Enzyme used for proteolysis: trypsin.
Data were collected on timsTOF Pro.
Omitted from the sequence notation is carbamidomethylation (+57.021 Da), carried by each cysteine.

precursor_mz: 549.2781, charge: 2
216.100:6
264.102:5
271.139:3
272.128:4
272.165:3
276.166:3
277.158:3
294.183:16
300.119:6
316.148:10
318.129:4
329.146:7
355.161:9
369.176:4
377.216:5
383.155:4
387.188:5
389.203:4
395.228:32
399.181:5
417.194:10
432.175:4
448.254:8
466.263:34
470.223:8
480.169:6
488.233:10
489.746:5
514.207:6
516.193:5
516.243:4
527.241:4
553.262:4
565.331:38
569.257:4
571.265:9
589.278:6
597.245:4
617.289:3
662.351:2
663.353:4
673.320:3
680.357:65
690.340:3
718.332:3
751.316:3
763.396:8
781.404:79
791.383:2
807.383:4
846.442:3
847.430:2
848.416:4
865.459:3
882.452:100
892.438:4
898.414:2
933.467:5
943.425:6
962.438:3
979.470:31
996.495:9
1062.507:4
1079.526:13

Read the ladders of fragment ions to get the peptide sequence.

For the precursor at m/z 549.2781 in charge state 2+, the neutral mass is 1096.542 Da.

The y series goes from the C-terminus, and its starting value is water plus a proton (19.018):
y ion 395.228: +376.210 = a gap of unknown composition
y ion 466.263: +71.035 = A
y ion 565.331: +99.068 = V
y ion 680.357: +115.026 = D
y ion 781.404: +101.047 = T
y ion 882.452: +101.048 = T
y ion 996.495: +114.043 = N
From the last y ion to the whole peptide (MH+): 101.05 = T

Result: TNTTDVA{376.210}, incomplete where a mass is shown.

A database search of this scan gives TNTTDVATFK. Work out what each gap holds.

TFK weighs 376.211, for the gap of 376.210.
The whole peptide comes to 1096.540 Da, against 1096.542 measured.

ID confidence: secure
Assignments: 882.45 y8 | 781.40 y7 | 680.36 y6 | 565.33 y5 | 466.26 y4 | 395.23 y3 | 979.47 y9-NH3 | 316.15 int TDV | 417.19 int TTDV | 996.50 y9 | 763.40 y7-H2O | 448.25 y4-H2O | 300.12 b3-NH3 | 516.19 b5-NH3 | 387.19 int TDVA | 377.22 y3-H2O | 489.75 y9-H2O²⁺ | 318.13 int TTD | 662.35 y6-H2O